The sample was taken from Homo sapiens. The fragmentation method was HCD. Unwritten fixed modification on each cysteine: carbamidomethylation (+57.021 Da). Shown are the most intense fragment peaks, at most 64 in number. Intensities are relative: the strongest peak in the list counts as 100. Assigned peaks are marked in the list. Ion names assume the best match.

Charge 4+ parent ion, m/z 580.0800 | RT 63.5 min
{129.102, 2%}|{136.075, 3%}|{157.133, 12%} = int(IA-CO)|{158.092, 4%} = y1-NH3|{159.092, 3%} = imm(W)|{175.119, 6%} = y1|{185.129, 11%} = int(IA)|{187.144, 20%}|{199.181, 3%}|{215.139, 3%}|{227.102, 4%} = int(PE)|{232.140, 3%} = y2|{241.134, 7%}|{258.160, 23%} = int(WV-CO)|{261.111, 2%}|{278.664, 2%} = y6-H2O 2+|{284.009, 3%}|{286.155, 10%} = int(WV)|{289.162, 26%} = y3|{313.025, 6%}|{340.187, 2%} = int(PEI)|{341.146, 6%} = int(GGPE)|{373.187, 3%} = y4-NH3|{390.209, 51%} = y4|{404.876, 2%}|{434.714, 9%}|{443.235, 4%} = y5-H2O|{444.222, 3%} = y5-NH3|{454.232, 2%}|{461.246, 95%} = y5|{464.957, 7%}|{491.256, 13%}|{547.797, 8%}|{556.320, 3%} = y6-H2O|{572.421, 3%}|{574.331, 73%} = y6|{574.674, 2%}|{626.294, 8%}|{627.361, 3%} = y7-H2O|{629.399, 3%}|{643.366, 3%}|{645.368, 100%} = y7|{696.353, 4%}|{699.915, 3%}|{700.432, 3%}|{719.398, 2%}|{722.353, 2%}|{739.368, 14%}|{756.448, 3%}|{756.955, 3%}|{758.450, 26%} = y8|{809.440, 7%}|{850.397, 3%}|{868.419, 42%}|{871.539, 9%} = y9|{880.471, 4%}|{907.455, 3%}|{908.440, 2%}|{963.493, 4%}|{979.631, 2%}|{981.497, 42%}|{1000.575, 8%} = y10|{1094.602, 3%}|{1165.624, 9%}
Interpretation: (ac)-LPAVRWVGGPEIELIAIATGGR (0.90)
Calculated monoisotopic mass: 2316.2954 Da | Precursor error: -1.9 ppm | Matched intensity: 65% | Bonds covered: 10 of 21